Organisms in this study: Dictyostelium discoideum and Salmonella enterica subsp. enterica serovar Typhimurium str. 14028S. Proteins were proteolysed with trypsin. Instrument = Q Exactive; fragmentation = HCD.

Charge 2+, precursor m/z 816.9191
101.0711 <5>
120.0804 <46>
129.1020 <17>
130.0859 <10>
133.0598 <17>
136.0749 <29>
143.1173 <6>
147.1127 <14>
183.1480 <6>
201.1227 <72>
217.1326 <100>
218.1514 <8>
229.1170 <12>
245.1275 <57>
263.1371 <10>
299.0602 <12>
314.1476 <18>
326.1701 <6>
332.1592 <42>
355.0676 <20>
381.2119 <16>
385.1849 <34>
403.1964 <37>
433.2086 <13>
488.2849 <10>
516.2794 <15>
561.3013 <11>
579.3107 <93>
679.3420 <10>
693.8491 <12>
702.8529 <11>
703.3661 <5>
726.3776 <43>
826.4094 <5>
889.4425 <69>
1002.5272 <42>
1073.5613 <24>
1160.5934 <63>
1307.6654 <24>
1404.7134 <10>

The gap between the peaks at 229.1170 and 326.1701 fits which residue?
The separation is 97.0531, consistent with proline (P) at residue mass 97.0528.

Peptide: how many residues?
14 residues in total.

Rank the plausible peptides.
* DIPFSAIYFPTYAK	0.99

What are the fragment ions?
immonium F = 120.0804; y1-H2O+ = 129.1020; y1-NH3+ = 130.0859; immonium Y = 136.0749; y1+ = 147.1127; a2+ = 201.1227; int. PF-CO = 217.1326; y2+ = 218.1514; b2+ = 229.1170; int. PF = 245.1275; int. PFS-H2O = 314.1476; b3+ = 326.1701; int. PFS = 332.1592; y3+ = 381.2119; int. PFSA = 403.1964; int. PTYA = 433.2086; int. PFSAI = 516.2794; y5-H2O+ = 561.3013; y5+ = 579.3107; int. PFSAIY = 679.3420; y12-H2O++ = 693.8491; y6+ = 726.3776; y7+ = 889.4425; y8+ = 1002.5272; y9+ = 1073.5613; y10+ = 1160.5934; y11+ = 1307.6654; y12+ = 1404.7134

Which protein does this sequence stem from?
Calcium-binding mitochondrial carrier protein (mcfO, Q54RB9, Dictyostelium discoideum), residues 599 to 612.

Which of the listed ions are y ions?
y1, y2, y3, y5, y6, y7, y8, y9, y10, y11 and y12.